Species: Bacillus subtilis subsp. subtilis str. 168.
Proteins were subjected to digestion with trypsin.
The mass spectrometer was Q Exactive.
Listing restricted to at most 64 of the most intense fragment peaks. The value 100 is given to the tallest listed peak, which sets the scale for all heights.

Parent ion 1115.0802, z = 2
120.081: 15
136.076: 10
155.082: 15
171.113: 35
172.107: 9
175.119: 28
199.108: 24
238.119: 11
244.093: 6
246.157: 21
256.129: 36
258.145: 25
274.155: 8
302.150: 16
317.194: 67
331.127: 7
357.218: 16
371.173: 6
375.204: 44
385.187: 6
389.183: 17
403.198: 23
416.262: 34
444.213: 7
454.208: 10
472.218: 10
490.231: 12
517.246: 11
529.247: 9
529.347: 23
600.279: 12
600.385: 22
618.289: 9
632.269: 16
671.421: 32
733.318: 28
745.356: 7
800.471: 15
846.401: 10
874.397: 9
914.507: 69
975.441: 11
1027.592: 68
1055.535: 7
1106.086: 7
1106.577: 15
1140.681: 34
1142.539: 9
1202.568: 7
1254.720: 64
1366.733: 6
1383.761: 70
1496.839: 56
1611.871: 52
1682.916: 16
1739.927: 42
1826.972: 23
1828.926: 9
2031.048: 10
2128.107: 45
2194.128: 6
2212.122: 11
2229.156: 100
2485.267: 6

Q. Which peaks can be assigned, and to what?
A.
mz,ion
175.119,y_1 +R
246.157,y_2 +A
317.194,y_3 +A
416.262,y_4 +V
529.347,y_5 +L
600.385,y_6 +A
671.421,y_7 +A
800.471,y_8 +E
914.507,y_9 +N
1027.592,y_10 +L
1140.681,y_11 +L
1254.720,y_12 +N
1383.761,y_13 +E
1496.839,y_14 +L
1611.871,y_15 +D
1682.916,y_16 +A
1739.927,y_17 +G
1826.972,y_18 +S
2031.048,y_20 +GF
2128.107,y_21 +P
199.108,b_2 +TP
256.129,b_3 +G
403.198,b_4 +F
490.231,b_5 +S
618.289,b_7 +GA
733.318,b_8 +D
846.401,b_9 +L
975.441,b_10 +E
1202.568,b_12 +NL
1366.733,y_13-NH3
238.119,b_3-H2O
385.187,b_4-H2O
472.218,b_5-H2O
529.247,b_6-H2O
600.279,b_7-H2O
171.113,a_2
375.204,a_4
1106.086,prec-H2O++
1106.577,prec-NH3++
2229.156,prec
155.082,PG internal
244.093,EN internal
302.150,PGF internal
331.127,SGAD internal
389.183,PGFS internal
120.081,Imm-F

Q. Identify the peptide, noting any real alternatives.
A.
1. TPGFSGADLENLLNEAALVAAR [99%]

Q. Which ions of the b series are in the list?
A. b2, b3, b4, b5, b7, b8, b9, b10 and b12.

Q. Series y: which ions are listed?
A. y1, y2, y3, y4, y5, y6, y7, y8, y9, y10, y11, y12, y13, y14, y15, y16, y17, y18, y20 and y21.